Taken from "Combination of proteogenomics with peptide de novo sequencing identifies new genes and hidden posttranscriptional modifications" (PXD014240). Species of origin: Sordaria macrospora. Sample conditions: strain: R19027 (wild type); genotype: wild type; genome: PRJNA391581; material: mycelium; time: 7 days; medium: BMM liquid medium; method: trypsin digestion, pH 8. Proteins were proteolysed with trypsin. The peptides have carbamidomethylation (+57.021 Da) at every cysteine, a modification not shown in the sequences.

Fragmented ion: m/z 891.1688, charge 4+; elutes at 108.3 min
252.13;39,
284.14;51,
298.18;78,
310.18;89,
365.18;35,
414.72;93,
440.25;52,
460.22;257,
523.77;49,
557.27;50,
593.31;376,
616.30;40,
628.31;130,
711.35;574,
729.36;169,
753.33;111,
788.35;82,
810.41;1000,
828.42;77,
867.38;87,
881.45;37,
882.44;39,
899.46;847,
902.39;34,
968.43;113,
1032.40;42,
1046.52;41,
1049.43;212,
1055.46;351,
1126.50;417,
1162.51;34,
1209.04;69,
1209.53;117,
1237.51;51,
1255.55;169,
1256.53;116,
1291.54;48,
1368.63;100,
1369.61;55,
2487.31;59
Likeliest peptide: (+26.02)-VGYNPATVAFVPISGFNGDNM(+15.99)LEASTNCPWYK - 0.85; other - 0.15
PTMs: an acetaldehyde adduct on the N-terminus and oxidation on M21 | Error: +2.2 ppm | Explained intensity: 84% | Protein match: Elongation factor 1-alpha (TEF, Q09069) | Location: 180-211 | Organism: Sordaria macrospora | Observed mass: 3560.646 Da | Residues the ladder does not order: V1-N4, P12-M21, P29-W30, Y31-K32
Fragment assignments:
252.13;39 ?,
284.14;51 int. PW,
298.18;78 int. PIS,
310.18;89 y(2),
365.18;35 ?,
414.72;93 ?,
440.25;52 int. PATVA,
460.22;257 b(4),
523.77;49 ?,
557.27;50 b(5),
593.31;376 y(4),
616.30;40 int. PISGFN,
628.31;130 b(6),
711.35;574 b(7)-H2O,
729.36;169 b(7),
753.33;111 y(5),
788.35;82 ?,
810.41;1000 b(8)-H2O,
828.42;77 b(8),
867.38;87 y(6),
881.45;37 b(9)-H2O,
882.44;39 b(9)-NH3,
899.46;847 b(9),
902.39;34 ?,
968.43;113 y(7),
1032.40;42 ?,
1046.52;41 b(10),
1049.43;212 ?,
1055.46;351 y(8),
1126.50;417 y(9),
1162.51;34 ?,
1209.04;69 y(21)++,
1209.53;117 ?,
1237.51;51 y(10)-H2O,
1255.55;169 y(10),
1256.53;116 ?,
1291.54;48 ?,
1368.63;100 y(11),
1369.61;55 ?,
2487.31;59 ?